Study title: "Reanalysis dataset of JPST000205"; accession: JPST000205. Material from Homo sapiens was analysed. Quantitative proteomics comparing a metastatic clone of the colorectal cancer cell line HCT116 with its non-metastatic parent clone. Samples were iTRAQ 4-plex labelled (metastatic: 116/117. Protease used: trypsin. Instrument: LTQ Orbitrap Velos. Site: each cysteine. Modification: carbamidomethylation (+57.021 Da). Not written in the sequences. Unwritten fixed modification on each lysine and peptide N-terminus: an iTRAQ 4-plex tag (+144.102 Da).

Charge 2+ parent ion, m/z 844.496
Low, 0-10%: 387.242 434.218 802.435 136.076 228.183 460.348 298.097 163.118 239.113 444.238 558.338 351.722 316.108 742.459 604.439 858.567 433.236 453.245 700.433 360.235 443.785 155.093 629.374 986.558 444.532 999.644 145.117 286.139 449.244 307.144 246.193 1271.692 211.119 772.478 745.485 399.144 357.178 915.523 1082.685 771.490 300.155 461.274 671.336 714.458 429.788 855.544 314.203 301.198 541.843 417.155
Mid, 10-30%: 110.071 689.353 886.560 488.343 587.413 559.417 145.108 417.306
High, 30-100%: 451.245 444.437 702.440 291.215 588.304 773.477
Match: KAVDALLTHCK [near certain]
Chemical formula: C66[13C]9H130N19[15N]3O19S
Calculated monoisotopic mass: 1686.9816 Da
Bonds covered: 10 of 10
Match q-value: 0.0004
Precursor neutral mass: 1686.977 Da
Residues the ladder does not order: none
Interpreted peaks: 291.22 y1, 451.25 y2, 588.30 y3, 689.35 y4, 802.44 y5, 915.52 y6, 986.56 y7, 1271.69 y10, 417.31 b1, 488.34 b2, 587.41 b3, 702.44 b4, 773.48 b5, 387.24 b5++, 886.56 b6, 443.79 b6++, 999.64 b7, 433.24 y2-H2O, 434.22 y2-NH3, 671.34 y4-H2O, 1082.69 b8-H2O, 541.84 b8-H2O++, 460.35 a2, 559.42 a3, 745.49 a5, 858.57 a6, 211.12 internal TH-CO, 239.11 internal TH, 286.14 internal AVD, 298.10 internal HC, 300.16 internal DAL, 357.18 internal AVDA, 399.14 internal THC, 110.07 imm H, 145.11 tag ion